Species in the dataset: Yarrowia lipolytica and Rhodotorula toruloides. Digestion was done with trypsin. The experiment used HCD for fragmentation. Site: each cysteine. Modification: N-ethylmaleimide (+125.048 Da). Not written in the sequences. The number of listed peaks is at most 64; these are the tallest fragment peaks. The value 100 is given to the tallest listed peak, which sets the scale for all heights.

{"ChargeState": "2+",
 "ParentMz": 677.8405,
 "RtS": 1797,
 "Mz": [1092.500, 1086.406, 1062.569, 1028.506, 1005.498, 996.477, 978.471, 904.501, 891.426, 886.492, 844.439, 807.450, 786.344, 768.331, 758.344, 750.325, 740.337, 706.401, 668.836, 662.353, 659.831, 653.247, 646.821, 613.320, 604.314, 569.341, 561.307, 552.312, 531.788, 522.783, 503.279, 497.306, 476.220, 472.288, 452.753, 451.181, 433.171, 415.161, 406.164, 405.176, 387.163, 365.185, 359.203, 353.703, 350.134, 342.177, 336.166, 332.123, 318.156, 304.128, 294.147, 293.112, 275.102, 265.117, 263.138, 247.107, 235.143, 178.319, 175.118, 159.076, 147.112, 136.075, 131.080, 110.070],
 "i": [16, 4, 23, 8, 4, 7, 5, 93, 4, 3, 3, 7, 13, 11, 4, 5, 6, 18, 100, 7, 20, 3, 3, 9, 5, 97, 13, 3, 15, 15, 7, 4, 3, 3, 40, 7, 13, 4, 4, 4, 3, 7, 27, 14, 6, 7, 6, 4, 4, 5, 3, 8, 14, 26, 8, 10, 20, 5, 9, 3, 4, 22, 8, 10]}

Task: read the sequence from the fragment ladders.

The precursor has m/z 677.8405 and charge 2+, which gives a neutral mass of 1353.666 Da.

y series read C-terminus first; origin at water plus a proton (19.018):
y1 175.118: +156.100 = R
y3 359.203: +184.085 = possibly P + S (order not shown)
y4 472.288: +113.085 = L/I
y5 569.341: +97.053 = P
y6 706.401: +137.060 = H
y7 807.450: +101.049 = T
y8 904.501: +97.051 = P
y10 1062.569: +158.068 = possibly A + S, or G + T (order not shown)
Last y ion to whole peptide (MH+): 292.10 = possibly E + Y (order not shown)

Start at 1.007 (a proton) and follow the b series from the N-terminus:
b2 293.112: +292.105 = possibly E + Y (order not shown)
b3 350.134: +57.022 = G
b4 451.181: +101.047 = T
b ion 786.344: +335.163 = a gap that this step does not resolve
b ion 996.477: +210.133 = possibly L/I + P (order not shown)
From the last b ion to the whole peptide (MH+, less water): 340.19 = a gap that this step does not resolve

Combined: (292.105 Da)GTPTHPL(184.085 Da)R. These steps give only the mass of each gap. Read L as L or I.

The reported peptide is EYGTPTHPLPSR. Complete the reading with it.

292.105: EY, 292.106 by calculation
184.085: PS, 184.085 by calculation
Peptide mass: 1353.668 Da (calculated).

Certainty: 0.99
Labelled peaks:
- y1, 175.118
- y3, 359.203
- y4, 472.288
- y5, 569.341
- y6, 706.401
- y6 2+, 353.703
- y7, 807.450
- y8, 904.501
- y8 2+, 452.753
- y9 2+, 503.279
- y10, 1062.569
- y10 2+, 531.788
- y11 2+, 613.320
- b2, 293.112
- b3, 350.134
- b4, 451.181
- b7, 786.344
- b9, 996.477
- y3-NH3, 342.177
- y5-NH3, 552.312
- y8-H2O, 886.492
- y10-H2O 2+, 522.783
- y11-H2O 2+, 604.314
- b2-H2O, 275.102
- b3-H2O, 332.123
- b4-H2O, 433.171
- b7-H2O, 768.331
- b9-H2O, 978.471
- a2, 265.117
- a7, 758.344
- prec-H2O 2+, 668.836
- internal GT-CO, 131.080
- internal GT, 159.076
- internal PTH-H2O, 318.156
- internal PTH, 336.166
- imm(H), 110.070
- imm(Y), 136.075